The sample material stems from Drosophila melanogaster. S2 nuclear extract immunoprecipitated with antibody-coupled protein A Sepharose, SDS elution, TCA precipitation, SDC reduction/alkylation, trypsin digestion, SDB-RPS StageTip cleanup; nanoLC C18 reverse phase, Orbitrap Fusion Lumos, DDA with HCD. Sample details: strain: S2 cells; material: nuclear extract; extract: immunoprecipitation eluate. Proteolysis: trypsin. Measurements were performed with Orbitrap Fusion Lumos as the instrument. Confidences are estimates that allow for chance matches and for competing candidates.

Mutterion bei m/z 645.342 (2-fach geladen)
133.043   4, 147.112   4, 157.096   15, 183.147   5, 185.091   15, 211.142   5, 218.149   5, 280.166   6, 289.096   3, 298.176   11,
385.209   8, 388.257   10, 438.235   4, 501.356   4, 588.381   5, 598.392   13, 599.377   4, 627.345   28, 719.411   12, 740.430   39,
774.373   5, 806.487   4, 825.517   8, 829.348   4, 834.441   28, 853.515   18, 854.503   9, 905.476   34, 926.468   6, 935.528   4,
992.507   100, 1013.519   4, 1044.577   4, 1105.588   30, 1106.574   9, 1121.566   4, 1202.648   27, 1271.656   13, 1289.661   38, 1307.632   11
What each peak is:
147.112  y1
218.149  y2
388.257  y4
588.381  y6
719.411  y7
834.441  y8
905.476  y9
992.507  y10
1105.588  y11
1202.648  y12
185.091  b2
298.176  b3
385.209  b4
280.166  b3-H2O
438.235  b5-H2O
157.096  a2
183.147  PL-CO internal
211.142  PL internal
Top candidate: SPLSADMSLGLAK (99%)
PTMs: none
Intensity explained: 58%
Backbone bonds with an ion: 10 of 12
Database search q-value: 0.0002
Neutral mass: 1288.669 Da
Probable co-eluting peptide: LRDIEILC[+57.0215]QEADDAEAHPIIQK, charge 4, m/z 645.08; its peaks: y5 598.392, b5 627.345, b6 740.430, y7 806.487, b7 853.515, y8 935.528